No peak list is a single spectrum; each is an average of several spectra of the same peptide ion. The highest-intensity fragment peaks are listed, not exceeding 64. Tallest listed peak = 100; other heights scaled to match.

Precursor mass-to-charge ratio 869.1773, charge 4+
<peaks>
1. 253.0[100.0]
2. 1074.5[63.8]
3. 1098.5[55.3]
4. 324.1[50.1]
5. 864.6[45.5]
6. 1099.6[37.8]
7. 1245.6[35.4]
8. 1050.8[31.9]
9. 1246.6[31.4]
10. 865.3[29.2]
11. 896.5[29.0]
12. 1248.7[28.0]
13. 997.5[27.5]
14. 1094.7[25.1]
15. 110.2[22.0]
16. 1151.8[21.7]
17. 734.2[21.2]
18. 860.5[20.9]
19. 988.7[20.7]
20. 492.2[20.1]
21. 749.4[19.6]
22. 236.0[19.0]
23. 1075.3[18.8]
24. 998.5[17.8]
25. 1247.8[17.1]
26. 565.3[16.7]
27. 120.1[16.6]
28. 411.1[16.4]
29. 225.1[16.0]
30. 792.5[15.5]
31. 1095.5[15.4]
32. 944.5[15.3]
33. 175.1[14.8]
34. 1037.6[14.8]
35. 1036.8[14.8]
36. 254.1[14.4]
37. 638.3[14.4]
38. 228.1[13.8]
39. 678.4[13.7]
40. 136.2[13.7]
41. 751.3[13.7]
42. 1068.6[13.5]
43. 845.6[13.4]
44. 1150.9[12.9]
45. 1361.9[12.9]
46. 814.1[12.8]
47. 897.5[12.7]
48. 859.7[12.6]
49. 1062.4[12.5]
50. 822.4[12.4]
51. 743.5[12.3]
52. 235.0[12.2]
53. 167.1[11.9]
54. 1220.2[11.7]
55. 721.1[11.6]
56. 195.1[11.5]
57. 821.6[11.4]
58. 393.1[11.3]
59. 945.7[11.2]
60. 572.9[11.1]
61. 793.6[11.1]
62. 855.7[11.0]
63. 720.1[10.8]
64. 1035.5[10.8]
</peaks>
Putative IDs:
- DHASVQINIGHLDAN[+0.9840]GLYDGHFTTFALSGFVR: 99%
Formula: C156H229N43O48; Matched intensity: 67%; Cleavages seen: 19 of 31; Protein match: Small ribosomal subunit protein eS21 (RPS21, Q41852); Taxon: Zea mays; Residues whose order the peaks leave open: D1-H2, V5-Q6, L12-N15, L17-H21, S28-V31
Peak labels: Imm-F (120.1); Imm-Y (136.2); y1 (175.1); a2 (225.1); b2-H2O (235.0); b2 (253.0); b3 (324.1); b4-H2O (393.1); b4 (411.1); b5-H2O (492.2); y5 (565.3); b6 (638.3); y6 (678.4); y7 (749.4); b7 (751.3); b16^2+ (822.4); p-H2O^4+ (864.6); b8 (865.3); y8 (896.5); y8 isotope (897.5); y17^2+ (944.5); y9 (997.5); y9 isotope (998.5); b10 (1035.5); y19^2+ or b20-H2O^2+ (1037.6); y29^3+ (1050.8); y30^3+ (1074.5); y10 (1098.5); y10 isotope (1099.6); y21^2+ (1151.8); y22^2+ (1220.2); y11 (1245.6); y11 isotope (1246.6); y23^2+ (1248.7)

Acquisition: The biological material was derived from Zea mays. Peptide fragmentation: HCD. The fragment scans are low resolution (about ±0.5 m/z).